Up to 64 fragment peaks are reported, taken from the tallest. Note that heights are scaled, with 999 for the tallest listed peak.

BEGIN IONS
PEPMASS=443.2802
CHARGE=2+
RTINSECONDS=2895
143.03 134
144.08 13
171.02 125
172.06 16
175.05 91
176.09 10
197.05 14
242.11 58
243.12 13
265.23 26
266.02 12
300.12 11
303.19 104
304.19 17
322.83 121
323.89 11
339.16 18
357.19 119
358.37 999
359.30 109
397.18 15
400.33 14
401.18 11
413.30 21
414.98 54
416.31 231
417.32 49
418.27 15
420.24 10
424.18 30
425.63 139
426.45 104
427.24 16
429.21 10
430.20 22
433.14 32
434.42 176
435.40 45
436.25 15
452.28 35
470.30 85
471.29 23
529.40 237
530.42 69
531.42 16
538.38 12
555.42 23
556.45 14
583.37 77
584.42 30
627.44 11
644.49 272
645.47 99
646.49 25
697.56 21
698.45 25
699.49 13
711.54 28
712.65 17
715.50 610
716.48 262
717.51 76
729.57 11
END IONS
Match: GIADILKR, 99%
PTMs: none
Error: +1.7 ppm
Bonds covered: 7 of 7
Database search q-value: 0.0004
Source protein: Small ribosomal subunit protein uS8 (rpsH, Q8E7S7)
Taxon: Streptococcus agalactiae
Measured neutral mass: 884.546 Da
Order taken from the database: none
Marked peaks: [(171.02, "b2"), (175.05, "y1"), (242.11, "b3"), (265.23, "y4^2"), (303.19, "y2"), (322.83, "y5^2"), (357.19, "b4"), (358.37, "y6^2"), (414.98, "y7^2"), (416.31, "y3"), (417.32, "y3 isotope"), (434.42, "parent-H2O^2"), (452.28, "b5-H2O"), (470.30, "b5"), (471.29, "b5 isotope"), (529.40, "y4"), (530.42, "y4 isotope"), (555.42, "a6"), (583.37, "b6"), (584.42, "b6 isotope"), (644.49, "y5"), (645.47, "y5 isotope"), (697.56, "y6-H2O"), (698.45, "y6-NH3"), (699.49, "y6-NH3 isotope"), (711.54, "b7"), (715.50, "y6"), (716.48, "y6 isotope")]

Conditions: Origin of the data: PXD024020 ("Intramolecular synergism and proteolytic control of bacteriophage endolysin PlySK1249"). The study's record names Streptococcus agalactiae FSL S3-026 and Streptococcus dysgalactiae subsp. equisimilis SK1249. The study examines how the multidomain architecture of the Streptococcus dysgalactiae phage endolysin PlySK1249 (amidase, LysM binding and CHAP endopeptidase domains) contributes to lysis and how host cell wall proteases cleave it. LC-MS/MS was used for three purposes: peptidoglycan digests from the full enzyme and truncated constructs, gel bands of proteolysed endolysin, and size-exclusion fractions of a cell wall protein extract, to identify the proteases. The protease here was trypsin. Expect fragment mass errors of up to 0.5 m/z.